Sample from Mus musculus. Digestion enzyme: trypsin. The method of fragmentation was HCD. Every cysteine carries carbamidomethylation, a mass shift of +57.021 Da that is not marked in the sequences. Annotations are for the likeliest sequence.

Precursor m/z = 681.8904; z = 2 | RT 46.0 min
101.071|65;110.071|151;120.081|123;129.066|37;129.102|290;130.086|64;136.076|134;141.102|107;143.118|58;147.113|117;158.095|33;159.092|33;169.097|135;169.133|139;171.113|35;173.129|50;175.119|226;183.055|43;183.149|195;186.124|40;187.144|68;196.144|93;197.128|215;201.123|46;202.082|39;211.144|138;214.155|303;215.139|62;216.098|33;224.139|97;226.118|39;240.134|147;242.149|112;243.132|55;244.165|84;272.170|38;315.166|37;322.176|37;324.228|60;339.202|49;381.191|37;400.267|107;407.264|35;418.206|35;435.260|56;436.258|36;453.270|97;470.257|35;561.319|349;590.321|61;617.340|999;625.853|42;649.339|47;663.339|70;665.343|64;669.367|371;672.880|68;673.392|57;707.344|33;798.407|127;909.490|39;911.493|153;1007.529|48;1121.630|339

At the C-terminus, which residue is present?
Arginine (R)

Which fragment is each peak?
| m/z | ion |
|---|---|
| 175.119 | y1 |
| 272.170 | y2 |
| 400.267 | y3 |
| 669.367 | y6 |
| 798.407 | y7 |
| 911.493 | y8 |
| 1121.630 | y10 |
| 561.319 | y10++ |
| 242.149 | b2 |
| 339.202 | b3 |
| 158.095 | y1-NH3 |
| 224.139 | b2-H2O |
| 322.176 | b3-NH3 |
| 435.260 | b4-NH3 |
| 101.071 | a1 |
| 214.155 | a2 |
| 672.880 | p-H2O++ |
| 324.228 | LPI internal |
| 453.270 | PILE internal |

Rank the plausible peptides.
QLPILEPGDKPR
Chance of being right: 0.99
Lower-ranked matches: nothing close

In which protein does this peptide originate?
Rab9 effector protein with kelch motifs (Rabepk, Q8VCH5), residues 11 to 22.

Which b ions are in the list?
b2 and b3.

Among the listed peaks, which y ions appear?
y1, y2, y3, y6, y7, y8 and y10.